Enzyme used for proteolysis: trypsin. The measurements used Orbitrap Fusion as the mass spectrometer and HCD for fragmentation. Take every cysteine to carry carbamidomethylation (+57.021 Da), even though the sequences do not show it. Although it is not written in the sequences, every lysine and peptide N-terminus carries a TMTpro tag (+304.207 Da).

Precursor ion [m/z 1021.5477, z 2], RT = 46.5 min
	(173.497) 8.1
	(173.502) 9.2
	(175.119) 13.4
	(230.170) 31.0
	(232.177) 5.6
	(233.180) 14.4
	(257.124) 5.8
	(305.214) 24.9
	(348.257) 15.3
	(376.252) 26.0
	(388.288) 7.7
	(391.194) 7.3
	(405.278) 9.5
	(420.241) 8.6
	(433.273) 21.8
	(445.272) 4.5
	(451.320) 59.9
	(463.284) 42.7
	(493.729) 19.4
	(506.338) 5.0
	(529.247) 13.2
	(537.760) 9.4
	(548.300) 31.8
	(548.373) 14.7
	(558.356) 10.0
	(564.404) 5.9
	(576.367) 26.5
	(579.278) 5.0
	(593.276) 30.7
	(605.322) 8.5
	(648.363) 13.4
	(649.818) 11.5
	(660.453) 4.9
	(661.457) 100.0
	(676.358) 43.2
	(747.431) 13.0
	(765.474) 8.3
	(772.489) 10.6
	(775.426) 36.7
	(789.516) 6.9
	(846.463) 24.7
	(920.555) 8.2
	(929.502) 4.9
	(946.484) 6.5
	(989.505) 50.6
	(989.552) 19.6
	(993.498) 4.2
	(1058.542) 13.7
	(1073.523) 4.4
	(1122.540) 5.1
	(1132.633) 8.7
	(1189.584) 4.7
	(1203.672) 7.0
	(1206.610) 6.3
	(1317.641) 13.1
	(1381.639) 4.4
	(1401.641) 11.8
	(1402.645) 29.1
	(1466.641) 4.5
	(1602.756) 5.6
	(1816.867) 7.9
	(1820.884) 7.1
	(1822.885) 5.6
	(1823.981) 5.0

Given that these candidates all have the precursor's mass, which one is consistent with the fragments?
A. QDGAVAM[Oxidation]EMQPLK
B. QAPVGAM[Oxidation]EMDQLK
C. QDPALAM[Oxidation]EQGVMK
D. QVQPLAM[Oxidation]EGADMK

Which one? A, QDGAVAM[Oxidation]EMQPLK.

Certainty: 0.99
Interpreted peaks:
- 305.214: whole tag
- 405.278: a(1)
- 433.273: b(1)
- 451.320: y(1)
- 548.300: b(2)
- 564.404: y(2)
- 605.322: b(3)
- 648.363: a(4)
- 661.457: y(3)
- 676.358: b(4)
- 747.431: a(5)
- 772.489: y(4)-NH3
- 775.426: b(5)
- 789.516: y(4)
- 846.463: b(6)
- 920.555: y(5)
- 929.502: b(7)-CH4SO
- 989.552: parent-CH4SO²⁺
- 993.498: b(7)
- 1058.542: b(8)-CH4SO
- 1122.540: b(8)
- 1132.633: y(7)-CH4SO
- 1189.584: b(9)-CH4SO
- 1203.672: y(8)-CH4SO
- 1317.641: b(10)-CH4SO
- 1381.639: b(10)